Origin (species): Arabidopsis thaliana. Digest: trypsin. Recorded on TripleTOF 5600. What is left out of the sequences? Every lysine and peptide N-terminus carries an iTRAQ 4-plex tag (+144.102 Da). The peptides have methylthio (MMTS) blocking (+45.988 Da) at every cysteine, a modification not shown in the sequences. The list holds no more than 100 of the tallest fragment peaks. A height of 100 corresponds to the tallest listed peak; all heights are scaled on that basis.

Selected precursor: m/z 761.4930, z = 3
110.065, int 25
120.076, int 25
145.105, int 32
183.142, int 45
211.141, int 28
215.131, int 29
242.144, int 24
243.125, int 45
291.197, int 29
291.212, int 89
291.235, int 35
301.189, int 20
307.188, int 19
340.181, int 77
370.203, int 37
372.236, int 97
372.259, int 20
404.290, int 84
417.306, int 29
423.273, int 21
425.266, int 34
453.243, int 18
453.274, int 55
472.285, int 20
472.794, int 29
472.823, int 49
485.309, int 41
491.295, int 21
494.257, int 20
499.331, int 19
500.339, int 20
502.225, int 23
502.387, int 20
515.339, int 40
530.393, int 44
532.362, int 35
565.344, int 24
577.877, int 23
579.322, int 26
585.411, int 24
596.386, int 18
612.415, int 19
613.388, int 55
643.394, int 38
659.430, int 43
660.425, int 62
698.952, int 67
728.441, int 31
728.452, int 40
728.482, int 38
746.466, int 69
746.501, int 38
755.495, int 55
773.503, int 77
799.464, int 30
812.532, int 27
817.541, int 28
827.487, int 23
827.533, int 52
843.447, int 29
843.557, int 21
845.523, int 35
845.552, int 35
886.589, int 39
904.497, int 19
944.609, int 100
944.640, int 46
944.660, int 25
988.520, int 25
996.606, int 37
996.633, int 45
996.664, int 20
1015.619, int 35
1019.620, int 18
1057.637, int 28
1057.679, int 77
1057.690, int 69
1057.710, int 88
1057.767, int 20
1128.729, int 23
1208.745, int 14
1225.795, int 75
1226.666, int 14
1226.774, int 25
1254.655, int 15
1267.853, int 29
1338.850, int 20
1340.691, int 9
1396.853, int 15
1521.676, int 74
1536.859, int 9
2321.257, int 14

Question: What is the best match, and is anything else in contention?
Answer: KIESVVLPLELLQQLK
Match probability: 99%
Alternatives: none found

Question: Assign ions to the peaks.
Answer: {"291.212": "y1", "417.306": "b1", "423.273": "b5++", "453.274": "int LPLE", "502.387": "a2", "515.339": "y3-NH3", "530.393": "b2", "532.362": "y3", "577.877": "b8++", "613.388": "y9++", "643.394": "y4-NH3", "659.430": "b3", "660.425": "y4", "728.452": "b4-H2O", "746.466": "b4", "755.495": "precursor-H2O+++", "773.503": "y5", "817.541": "a5", "827.533": "b5-H2O", "845.523": "b5", "886.589": "y6", "944.609": "b6", "996.633": "b15++", "1015.619": "y7", "1057.690": "b7", "1128.729": "y8", "1208.745": "y9-NH3", "1338.850": "y10", "1396.853": "b10"}

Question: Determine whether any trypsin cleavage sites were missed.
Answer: n = 1; after K1.

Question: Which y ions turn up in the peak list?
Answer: y1, y3, y4, y5, y6, y7, y8, y9 and y10.

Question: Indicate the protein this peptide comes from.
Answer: Uncharacterized protein At2g25800 (At2g25800, O82317), residues 178 to 193 (not unique: other genes encoding it, 1).